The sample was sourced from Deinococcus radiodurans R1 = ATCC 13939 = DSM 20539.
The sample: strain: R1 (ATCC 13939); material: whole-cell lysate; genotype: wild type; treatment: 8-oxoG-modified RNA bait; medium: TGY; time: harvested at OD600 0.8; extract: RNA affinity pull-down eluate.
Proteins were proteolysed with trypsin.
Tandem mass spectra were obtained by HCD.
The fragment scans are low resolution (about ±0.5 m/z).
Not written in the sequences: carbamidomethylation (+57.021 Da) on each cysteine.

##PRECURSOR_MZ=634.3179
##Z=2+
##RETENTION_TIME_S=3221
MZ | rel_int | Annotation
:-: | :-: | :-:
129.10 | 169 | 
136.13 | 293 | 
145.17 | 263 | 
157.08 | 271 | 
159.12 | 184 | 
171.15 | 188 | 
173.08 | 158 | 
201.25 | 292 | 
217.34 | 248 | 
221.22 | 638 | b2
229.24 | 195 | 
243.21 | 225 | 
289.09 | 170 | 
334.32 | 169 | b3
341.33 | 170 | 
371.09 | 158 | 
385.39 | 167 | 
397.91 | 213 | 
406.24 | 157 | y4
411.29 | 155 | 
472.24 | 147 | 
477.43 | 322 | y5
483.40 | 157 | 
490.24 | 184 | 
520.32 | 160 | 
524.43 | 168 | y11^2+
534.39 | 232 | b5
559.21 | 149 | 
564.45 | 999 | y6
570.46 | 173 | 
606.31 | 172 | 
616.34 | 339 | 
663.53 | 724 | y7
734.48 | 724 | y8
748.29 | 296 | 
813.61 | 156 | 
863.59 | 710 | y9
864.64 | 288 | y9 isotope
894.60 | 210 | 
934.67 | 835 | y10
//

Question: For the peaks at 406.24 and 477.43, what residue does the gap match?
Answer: Delta = 71.19; match: alanine (A) (residue mass 71.04).

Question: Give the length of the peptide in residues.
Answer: The peptide has 13 residues.

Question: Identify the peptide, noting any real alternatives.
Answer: YGLAEAVSASGSR [very high, 99%]

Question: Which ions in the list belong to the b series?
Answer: b2, b3 and b5.

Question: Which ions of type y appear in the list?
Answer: y4, y5, y6, y7, y8, y9, y10 and y11.

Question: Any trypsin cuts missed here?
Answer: There are none.